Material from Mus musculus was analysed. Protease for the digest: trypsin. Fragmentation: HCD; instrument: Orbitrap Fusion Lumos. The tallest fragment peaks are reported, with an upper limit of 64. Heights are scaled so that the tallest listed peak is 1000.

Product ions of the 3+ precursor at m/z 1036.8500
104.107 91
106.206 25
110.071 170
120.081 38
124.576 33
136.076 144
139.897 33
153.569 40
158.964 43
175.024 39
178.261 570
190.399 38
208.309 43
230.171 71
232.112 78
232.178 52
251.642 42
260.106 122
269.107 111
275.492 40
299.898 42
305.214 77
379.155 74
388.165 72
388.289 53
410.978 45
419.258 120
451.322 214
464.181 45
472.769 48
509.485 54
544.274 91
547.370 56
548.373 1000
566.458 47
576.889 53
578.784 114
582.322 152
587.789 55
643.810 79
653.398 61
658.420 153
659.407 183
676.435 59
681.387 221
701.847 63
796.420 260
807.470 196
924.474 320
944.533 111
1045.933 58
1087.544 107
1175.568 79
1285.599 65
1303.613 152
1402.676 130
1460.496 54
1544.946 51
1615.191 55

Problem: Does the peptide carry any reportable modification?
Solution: Yes. On the peptide: a TMTpro tag on the N-terminus, carbamidomethylation on C10 and a TMTpro tag on K20.

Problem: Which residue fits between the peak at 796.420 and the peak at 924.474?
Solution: Taking the difference yields 128.054, in agreement with glutamine (Q), residue mass 128.059.

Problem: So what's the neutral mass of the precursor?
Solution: M = (m/z − 1.00728) × 3 = 3107.528 Da.

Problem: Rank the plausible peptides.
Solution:
  (tmtpro)-NYVDQYSEVC(cam)VQMLMHMQPK(tmtpro) [99%]

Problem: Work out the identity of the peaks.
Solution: y2 = 548.373, b5 = 924.474, b4 = 796.420, b3 = 681.387, y1 = 451.322, y4 = 807.470, y3-NH3 = 659.407, imm(H) = 110.071, y3-H2O = 658.420, b2 = 582.322, b8 = 1303.613, imm(Y) = 136.076, b9 = 1402.676, internal VC(cam) = 260.106, b1 = 419.258, y5 = 944.533, internal MH = 269.107, b6 = 1087.544, internal VC(cam)-CO = 232.112, tag ion = 305.214, internal C(cam)VQ = 388.165, b8-H2O = 1285.599, a3 = 653.398, y3 = 676.435, y5++ = 472.769

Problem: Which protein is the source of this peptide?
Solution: Prosaposin (Psap, Q8BFQ1), residues 242 to 261.

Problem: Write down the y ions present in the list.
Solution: y1, y2, y3, y4 and y5.

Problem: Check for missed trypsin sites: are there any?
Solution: Zero.